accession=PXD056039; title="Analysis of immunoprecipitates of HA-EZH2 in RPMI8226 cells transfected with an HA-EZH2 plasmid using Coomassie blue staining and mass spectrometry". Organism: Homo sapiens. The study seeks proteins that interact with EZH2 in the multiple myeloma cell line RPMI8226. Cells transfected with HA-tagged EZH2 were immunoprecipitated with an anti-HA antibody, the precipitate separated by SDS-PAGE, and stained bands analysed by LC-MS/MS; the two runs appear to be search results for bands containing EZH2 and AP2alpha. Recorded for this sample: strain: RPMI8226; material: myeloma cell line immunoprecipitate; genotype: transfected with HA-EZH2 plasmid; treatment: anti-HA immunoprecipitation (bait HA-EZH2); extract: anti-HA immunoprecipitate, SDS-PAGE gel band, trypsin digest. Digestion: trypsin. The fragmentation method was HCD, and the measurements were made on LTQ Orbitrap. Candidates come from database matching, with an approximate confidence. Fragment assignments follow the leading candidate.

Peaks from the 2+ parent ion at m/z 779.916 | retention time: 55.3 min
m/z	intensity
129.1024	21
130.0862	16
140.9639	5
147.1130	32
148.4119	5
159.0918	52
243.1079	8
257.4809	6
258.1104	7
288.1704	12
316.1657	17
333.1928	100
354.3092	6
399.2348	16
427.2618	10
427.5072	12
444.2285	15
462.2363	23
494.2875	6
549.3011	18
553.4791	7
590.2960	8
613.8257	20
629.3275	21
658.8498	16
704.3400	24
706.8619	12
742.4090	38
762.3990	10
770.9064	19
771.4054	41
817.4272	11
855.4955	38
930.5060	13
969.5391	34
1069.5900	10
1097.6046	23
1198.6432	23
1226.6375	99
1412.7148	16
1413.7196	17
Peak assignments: {"147.1130": "y1", "333.1928": "y2", "462.2363": "y3", "590.2960": "y4", "704.3400": "y5", "817.4272": "y6", "930.5060": "y7", "658.8498": "y10^2+", "399.2348": "b3", "629.3275": "b5", "742.4090": "b6", "855.4955": "b7", "969.5391": "b8", "1097.6046": "b9", "549.3011": "b9^2+", "1226.6375": "b10", "613.8257": "b10^2+", "1412.7148": "b11", "706.8619": "b11^2+", "129.1024": "y1-H2O", "130.0862": "y1-NH3", "316.1657": "y2-NH3", "444.2285": "y3-H2O", "1198.6432": "a10", "770.9064": "precursor-H2O^2+", "771.4054": "precursor-NH3^2+", "243.1079": "internal NQ", "258.1104": "internal QE", "159.0918": "W immonium", "1413.7196": "b11 isotope"}
Rank 1: LERTEILNQEWK
Est. probability: 99%
Monoisotopic mass: 1557.8151 Da
Share of listed intensity explained: 90%
Backbone bonds with an ion: 9 of 11
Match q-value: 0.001
Protein: Histone-lysine N-methyltransferase EZH2 (EZH2, Q15910)
Residues: 50-61
Protein's organism: Homo sapiens
Precursor neutral mass: 1557.817 Da
Cleavage: one end was not made by the enzyme
Order taken from the database: L1-E2, T4-E5